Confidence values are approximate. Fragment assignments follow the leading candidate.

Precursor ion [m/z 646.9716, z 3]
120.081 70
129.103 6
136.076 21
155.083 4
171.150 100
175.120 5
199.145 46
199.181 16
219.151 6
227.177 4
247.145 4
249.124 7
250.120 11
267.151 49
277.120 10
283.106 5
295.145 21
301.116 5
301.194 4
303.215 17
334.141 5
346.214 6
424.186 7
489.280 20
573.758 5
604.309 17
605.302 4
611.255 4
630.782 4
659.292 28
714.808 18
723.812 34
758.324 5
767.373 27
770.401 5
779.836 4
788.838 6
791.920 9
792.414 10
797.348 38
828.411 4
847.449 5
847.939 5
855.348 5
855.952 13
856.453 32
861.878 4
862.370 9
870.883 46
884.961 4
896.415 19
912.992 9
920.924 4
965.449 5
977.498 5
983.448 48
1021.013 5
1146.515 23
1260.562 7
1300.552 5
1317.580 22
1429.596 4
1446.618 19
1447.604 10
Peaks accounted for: 303.22 -> y2 +RK, 489.28 -> y4 +AD, 604.31 -> y5 +D, 767.37 -> y6 +Y, 896.42 -> y7 +E, 983.45 -> y8 +S, 1146.52 -> y9 +Y, 573.76 -> y9 2+, 1260.56 -> y10 +N, 630.78 -> y10 2+, 1317.58 -> y11 +G, 659.29 -> y11 2+, 1446.62 -> y12 +E, 723.81 -> y12 2+, 797.35 -> y13 2+ +F, 870.88 -> y14 2+ +F, 199.15 -> b2 +VV, 346.21 -> b3 +F, 129.10 -> y1-H2O, 1300.55 -> y11-NH3, 1429.60 -> y12-NH3, 714.81 -> y12-H2O 2+, 788.84 -> y13-NH3 2+, 861.88 -> y14-H2O 2+, 862.37 -> y14-NH3 2+, 171.15 -> a2, 219.15 -> VF-CO internal, 247.15 -> VF internal, 249.12 -> FE-CO internal, 267.15 -> FF-CO internal, 277.12 -> FE internal, 283.11 -> EGN-H2O internal, 295.15 -> FF internal, 301.12 -> EGN internal, 334.14 -> FEG internal, 424.19 -> FFE internal, 120.08 -> imm F, 136.08 -> imm Y
Top candidate: VVFFEGNYSEYDADRK
Estimated confidence: secure
Modified residues: none
Molecular formula: C88H123N21O29
Explained intensity: 80%
Taxon: Nitratidesulfovibrio vulgaris
Order not shown by the fragments: A13-D14, R15-K16

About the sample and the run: The study covers Nitratidesulfovibrio vulgaris str. Hildenborough and Methanococcus maripaludis S2. Conditions of this sample: material: whole cells; medium: CCMA medium, anaerobic, 37 °C; time: stationary phase. Enzyme: trypsin. Data were collected with HCD fragmentation on Orbitrap Exploris 480.